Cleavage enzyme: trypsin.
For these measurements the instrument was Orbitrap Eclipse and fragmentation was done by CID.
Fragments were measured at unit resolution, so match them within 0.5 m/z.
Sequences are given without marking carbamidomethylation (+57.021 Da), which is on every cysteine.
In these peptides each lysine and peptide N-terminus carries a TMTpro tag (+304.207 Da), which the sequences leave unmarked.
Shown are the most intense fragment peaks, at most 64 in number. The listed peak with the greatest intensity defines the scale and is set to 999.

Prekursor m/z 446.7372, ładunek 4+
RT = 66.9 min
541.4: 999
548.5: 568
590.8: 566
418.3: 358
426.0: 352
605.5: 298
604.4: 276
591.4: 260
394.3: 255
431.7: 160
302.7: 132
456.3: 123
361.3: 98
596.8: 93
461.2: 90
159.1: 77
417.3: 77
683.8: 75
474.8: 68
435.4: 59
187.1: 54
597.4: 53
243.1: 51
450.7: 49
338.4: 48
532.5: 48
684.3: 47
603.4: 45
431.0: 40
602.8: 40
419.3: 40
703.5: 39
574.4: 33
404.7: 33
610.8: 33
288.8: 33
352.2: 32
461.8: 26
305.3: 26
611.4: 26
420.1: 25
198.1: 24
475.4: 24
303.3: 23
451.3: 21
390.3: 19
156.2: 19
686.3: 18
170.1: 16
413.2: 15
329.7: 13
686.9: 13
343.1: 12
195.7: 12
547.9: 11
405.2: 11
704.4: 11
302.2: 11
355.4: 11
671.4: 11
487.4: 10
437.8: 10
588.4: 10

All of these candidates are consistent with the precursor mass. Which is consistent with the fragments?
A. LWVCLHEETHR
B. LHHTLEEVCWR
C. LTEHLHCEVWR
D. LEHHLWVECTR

A, sequence LWVCLHEETHR. b and y ion matches: 15 for A, 6 for B, 5 for C and 9 for D.

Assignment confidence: 0.99
Marked peaks: 159.1: immonium W, 302.7: b2++, 361.3: y8+++, 394.3: y9+++, 404.7: y6++, 418.3: b1+, 419.3: b1+ 13C, 456.3: y10+++, 461.2: y7++, 541.4: y8++, 548.5: b6-H2O++, 590.8: y9++, 604.4: b2+, 683.8: y10++, 703.5: b3+, 704.4: b3+ 13C